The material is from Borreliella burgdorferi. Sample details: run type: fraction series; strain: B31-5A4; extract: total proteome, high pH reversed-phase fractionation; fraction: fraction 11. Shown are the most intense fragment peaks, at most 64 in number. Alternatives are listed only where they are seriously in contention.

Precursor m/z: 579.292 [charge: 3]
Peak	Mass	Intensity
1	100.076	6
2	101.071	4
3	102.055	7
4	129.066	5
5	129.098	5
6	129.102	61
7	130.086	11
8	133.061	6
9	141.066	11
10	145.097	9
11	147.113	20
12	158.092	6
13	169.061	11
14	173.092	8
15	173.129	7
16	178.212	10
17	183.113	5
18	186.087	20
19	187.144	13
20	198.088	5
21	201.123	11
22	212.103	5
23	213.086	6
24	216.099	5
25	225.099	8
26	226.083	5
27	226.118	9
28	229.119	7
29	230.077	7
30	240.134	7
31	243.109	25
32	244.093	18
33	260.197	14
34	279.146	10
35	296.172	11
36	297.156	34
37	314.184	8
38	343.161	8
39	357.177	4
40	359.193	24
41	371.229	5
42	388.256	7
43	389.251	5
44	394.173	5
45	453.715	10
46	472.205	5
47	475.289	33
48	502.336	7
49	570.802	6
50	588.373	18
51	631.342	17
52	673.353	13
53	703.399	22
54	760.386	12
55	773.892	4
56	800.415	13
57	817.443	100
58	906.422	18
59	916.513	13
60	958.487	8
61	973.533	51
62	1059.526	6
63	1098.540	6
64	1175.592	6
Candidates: not identified
Observed mass: 1734.854 Da